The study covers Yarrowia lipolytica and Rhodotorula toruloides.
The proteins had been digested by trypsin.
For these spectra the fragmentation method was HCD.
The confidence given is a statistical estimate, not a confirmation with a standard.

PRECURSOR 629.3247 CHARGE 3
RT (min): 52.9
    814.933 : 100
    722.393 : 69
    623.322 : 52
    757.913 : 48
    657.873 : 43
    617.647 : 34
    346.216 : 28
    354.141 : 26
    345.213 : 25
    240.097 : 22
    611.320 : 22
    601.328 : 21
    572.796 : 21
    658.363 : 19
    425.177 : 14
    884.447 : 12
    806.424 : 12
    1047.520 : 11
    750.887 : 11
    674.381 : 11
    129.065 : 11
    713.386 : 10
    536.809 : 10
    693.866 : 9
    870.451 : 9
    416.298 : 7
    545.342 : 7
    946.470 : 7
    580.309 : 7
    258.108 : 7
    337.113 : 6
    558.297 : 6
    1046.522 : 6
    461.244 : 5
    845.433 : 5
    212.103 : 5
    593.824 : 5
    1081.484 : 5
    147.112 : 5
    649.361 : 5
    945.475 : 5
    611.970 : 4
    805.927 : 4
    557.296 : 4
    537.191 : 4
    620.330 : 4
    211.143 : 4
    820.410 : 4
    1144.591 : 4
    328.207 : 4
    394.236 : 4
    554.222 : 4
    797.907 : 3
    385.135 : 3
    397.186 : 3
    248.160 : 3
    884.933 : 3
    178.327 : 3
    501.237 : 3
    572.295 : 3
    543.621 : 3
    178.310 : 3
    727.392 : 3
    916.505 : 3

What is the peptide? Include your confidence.
  EQNAELERELEELRK: 99%

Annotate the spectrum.
y13++ (814.933), y11++ (722.393), precursor-H2O+++ (623.322), y12++ (757.913), y10++ (657.873), b3-H2O (354.141), b2-H2O (240.097), y9++ (601.328), b4-H2O (425.177), y13-NH3++ (806.424), y5 (674.381), y11-H2O++ (713.386), y8++ (536.809), y14-NH3++ (870.451), y3 (416.298), y4 (545.342), b2 (258.108), b9-H2O (1081.484), y1 (147.112), y10-NH3++ (649.361), y13-H2O++ (805.927), y6++ (394.236), b5-H2O (554.222), y13+++ (543.621), y7 (916.505)